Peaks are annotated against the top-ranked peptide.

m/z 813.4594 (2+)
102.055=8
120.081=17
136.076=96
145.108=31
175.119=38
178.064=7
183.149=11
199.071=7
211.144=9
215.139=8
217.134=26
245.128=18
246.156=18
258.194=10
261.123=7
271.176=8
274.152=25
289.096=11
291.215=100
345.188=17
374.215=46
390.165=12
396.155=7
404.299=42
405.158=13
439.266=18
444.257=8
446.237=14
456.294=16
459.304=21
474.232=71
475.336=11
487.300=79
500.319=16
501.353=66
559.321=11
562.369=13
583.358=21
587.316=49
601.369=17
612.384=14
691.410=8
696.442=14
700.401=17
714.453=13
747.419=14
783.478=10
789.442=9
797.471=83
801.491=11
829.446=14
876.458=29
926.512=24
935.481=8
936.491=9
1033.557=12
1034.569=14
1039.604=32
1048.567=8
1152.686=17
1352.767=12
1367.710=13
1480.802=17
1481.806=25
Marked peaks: y1 at 175.119, y4 at 456.294, y7 at 797.471, y9 at 1039.604, y10 at 1152.686, y12 at 1352.767, b1 at 274.152, b2 at 345.188, b3 at 474.232, b4 at 587.316, b5 at 700.401, b6 at 829.446, y2-NH3 at 271.176, y4-NH3 at 439.266, a1 at 246.156, a3 at 446.237, a4 at 559.321, imm. E at 102.055, cleaved tag at 145.108
What it could be:
- (itraq4)-EAELLEPLMPAIR (0.99)
Mods: an iTRAQ 4-plex tag on the N-terminus; Share of listed intensity explained: 35%; Backbone bonds with an ion: 8 of 12; From protein: Coatomer subunit beta (Copb1, Q9JIF7); Organism: Mus musculus; Measured neutral mass: 1624.904 Da; Residues the ladder does not order: P7-M9, P10-I12

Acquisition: The sample was prepared from Mus musculus. Conditions of this sample: material: sperm; itraq mix: Cmtm4 knockout and wild type. Digestion enzyme: trypsin. Measurements were performed with Q Exactive as the instrument.